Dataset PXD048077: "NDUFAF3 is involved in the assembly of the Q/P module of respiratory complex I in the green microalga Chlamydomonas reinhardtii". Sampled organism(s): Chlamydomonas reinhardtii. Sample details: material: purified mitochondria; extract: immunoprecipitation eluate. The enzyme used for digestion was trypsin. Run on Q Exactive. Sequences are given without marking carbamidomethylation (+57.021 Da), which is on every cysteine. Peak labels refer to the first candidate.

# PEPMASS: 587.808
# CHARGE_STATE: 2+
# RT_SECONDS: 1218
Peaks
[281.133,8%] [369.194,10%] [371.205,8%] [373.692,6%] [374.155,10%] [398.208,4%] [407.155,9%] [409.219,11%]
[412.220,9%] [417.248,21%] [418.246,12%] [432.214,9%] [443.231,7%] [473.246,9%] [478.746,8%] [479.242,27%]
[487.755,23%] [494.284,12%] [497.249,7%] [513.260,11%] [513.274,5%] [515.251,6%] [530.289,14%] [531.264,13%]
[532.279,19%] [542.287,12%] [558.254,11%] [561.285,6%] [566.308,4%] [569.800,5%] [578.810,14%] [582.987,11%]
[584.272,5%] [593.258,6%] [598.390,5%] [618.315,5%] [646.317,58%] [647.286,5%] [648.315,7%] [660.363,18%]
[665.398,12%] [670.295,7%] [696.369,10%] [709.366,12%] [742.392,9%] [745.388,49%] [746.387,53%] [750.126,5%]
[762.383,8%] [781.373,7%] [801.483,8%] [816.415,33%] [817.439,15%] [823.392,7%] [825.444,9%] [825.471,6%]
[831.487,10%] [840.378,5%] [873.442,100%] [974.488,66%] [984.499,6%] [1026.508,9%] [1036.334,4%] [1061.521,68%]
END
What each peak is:
- y(3), 417.25
- y(4), 532.28
- y(5), 646.32
- y(6), 745.39
- y(7), 816.42
- y(8), 873.44
- y(9), 974.49
- y(9)^2+, 487.76
- y(10), 1061.52
- y(10)^2+, 531.26
- y(4)-17, 515.25
- y(9)-18^2+, 478.75
- y(9)-17^2+, 479.24
- b(5)-18, 412.22
- precursor-18^2+, 578.81
Peptide matches:
  ISTGAVNDLER, probability 99%
Mods: none; Formula: C48H83N15O19; Species: Chlamydomonas reinhardtii; Measured neutral mass: 1173.601 Da